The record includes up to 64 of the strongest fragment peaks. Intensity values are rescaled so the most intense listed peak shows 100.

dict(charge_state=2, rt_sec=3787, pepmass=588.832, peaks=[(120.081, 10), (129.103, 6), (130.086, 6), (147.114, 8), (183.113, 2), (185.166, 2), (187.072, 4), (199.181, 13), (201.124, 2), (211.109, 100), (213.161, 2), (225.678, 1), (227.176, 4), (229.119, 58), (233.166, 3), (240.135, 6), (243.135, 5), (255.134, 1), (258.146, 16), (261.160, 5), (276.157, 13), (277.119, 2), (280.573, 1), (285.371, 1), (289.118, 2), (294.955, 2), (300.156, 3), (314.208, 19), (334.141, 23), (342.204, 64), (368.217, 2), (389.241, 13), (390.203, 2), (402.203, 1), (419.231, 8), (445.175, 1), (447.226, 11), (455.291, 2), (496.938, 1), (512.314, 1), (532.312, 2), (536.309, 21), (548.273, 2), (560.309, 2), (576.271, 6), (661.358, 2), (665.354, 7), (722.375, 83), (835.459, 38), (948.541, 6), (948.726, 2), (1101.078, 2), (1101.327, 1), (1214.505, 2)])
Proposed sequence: [+42.0106]-SVLIGEFLEK
Probability correct: 99%
Formula: C55H89N11O17; Calculated monoisotopic mass: 1175.6438 Da; Matched intensity: 92%; Bonds covered: 8 of 9; Protein's organism: Homo sapiens; Measured neutral mass: 1175.649 Da
Peak assignments:
mz,ion
147.114,y_1
276.157,y_2
389.241,y_3
536.309,y_4
665.354,y_5
722.375,y_6
835.459,y_7
948.541,y_8
229.119,b_2
342.204,b_3
455.291,b_4
512.314,b_5
129.103,y_1-H2O
130.086,y_1-NH3
258.146,y_2-H2O
211.109,b_2-H2O
201.124,a_2
314.208,a_3
185.166,internal VL-CO
187.072,internal GE
199.181,internal LI-CO
213.161,internal VL
227.176,internal LI
233.166,internal FL-CO
243.135,internal LE
261.160,internal FL
277.119,internal EF
300.156,internal IGE
334.141,internal GEF
390.203,internal EFL
447.226,internal IGEF
120.081,Imm-F

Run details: The sample was obtained from Homo sapiens. Peptides were produced with trypsin as the protease. Spectra were acquired by HCD fragmentation.